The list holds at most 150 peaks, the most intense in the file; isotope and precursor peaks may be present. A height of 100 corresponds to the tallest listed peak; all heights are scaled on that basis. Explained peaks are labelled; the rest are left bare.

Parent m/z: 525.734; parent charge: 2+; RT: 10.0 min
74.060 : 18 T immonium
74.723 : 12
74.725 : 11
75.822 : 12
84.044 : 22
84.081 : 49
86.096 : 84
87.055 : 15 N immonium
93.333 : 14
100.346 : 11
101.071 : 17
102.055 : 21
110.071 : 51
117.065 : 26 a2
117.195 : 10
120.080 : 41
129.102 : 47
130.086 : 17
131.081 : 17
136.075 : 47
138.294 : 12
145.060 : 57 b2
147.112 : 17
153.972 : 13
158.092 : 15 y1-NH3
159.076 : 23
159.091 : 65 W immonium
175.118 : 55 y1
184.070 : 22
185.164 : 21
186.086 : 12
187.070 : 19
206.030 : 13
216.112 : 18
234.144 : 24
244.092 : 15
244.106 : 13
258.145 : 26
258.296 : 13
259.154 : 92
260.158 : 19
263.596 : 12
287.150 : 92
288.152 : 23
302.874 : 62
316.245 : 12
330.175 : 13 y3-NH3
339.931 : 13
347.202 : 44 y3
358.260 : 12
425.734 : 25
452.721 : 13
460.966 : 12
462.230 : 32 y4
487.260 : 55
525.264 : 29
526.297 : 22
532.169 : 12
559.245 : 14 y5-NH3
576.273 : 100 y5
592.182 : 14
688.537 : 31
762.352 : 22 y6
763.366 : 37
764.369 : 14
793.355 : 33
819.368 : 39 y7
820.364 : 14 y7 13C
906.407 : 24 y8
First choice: SGSGWNDATR, probability 0.99
PTMs: none
Chemical formula: C42H63N15O17
Share of listed intensity explained: 29%
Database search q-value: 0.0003
Taxon: Mus musculus
Order not fixed by the main ion series: S1-G2, A8-T9

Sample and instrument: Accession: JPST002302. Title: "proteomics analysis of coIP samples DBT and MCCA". The analysed material came from Mus musculus. Experimental condition: genotype: wild type; treatment: anti-DBT antibody pull-down. Proteins were subjected to digestion with trypsin. Spectra were acquired by HCD fragmentation; the instrument was Q Exactive.